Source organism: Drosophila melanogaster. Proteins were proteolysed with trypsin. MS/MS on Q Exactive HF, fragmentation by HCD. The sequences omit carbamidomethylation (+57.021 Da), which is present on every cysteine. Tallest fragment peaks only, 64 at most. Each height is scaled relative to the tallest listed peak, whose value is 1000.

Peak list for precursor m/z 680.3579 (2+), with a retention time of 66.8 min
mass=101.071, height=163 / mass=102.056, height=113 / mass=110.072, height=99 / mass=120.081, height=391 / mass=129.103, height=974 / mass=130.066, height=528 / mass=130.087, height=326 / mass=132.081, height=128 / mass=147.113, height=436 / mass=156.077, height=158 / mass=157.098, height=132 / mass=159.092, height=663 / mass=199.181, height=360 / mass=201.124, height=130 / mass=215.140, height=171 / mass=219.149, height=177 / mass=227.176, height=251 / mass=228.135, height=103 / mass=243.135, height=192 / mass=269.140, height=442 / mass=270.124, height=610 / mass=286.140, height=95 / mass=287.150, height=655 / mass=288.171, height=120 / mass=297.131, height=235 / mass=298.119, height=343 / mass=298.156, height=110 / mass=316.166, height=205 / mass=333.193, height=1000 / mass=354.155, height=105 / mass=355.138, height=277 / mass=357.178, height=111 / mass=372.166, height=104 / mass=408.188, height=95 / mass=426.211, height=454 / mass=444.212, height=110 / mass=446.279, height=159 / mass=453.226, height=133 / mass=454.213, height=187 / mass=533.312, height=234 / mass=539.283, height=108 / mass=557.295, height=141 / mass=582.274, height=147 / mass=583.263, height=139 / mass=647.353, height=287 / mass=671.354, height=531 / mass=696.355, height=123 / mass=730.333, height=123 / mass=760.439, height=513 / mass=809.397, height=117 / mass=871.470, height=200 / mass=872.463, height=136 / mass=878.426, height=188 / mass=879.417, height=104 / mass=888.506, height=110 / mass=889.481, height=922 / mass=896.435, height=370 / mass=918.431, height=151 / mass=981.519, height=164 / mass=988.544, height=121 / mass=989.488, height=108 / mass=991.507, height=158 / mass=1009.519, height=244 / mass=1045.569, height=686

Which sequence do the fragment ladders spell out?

From precursor m/z 680.3579 and charge 2+, the neutral mass comes to 1358.701 Da.

y series from the C-terminal end, starting value H2O + H+ (19.018):
y1 147.113: +128.095 = K
y2 333.193: +186.080 = W
y3 446.279: +113.086 = L/I
y4 533.312: +87.033 = S
y5 647.353: +114.041 = N
y6 760.439: +113.086 = L/I
y7 889.481: +129.042 = E
y8 988.544: +99.063 = V
y9 1045.569: +57.025 = G
What is left from the last y ion to MH+: 314.14 = maybe Q + W; order not shown

So far the sequence reads (314.14 Da)GVELNSLWK, with masses in place of the unread parts. I and L are not distinguished.

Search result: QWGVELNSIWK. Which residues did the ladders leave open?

314.14: QW, 314.138 by calculation
Its calculated mass is 1358.698 Da, and the precursor gives 1358.701.

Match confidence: confident
Peaks accounted for:
- y2, 333.193
- y1-H2O, 129.103
- y7, 889.481
- y9, 1045.569
- imm W, 159.092
- a2, 287.150
- precursor-H2O++, 671.354
- y6, 760.439
- y1, 147.113
- b8-H2O, 896.435
- b2-NH3, 298.119
- y1-NH3, 130.087
- y5, 647.353
- b3-NH3, 355.138
- b9-H2O, 1009.519
- b2-H2O, 297.131
- y4, 533.312
- y2-NH3, 316.166
- y7-H2O, 871.470
- internal-EL, 243.135
- b4-NH3, 454.213
- internal-EL-CO, 215.140
- a1, 101.071
- y3, 446.279
- b5-H2O, 582.274
- y7-NH3, 872.463
- b4-H2O, 453.226
- internal-GV, 157.098
- internal-SI, 201.124
- y8, 988.544
- b7-H2O, 809.397
- imm E, 102.056
- internal-ELN, 357.178
- internal-ELNS, 444.212
- b3-H2O, 354.155
- b3, 372.166
- internal-LN, 228.135
- internal-GVE, 286.140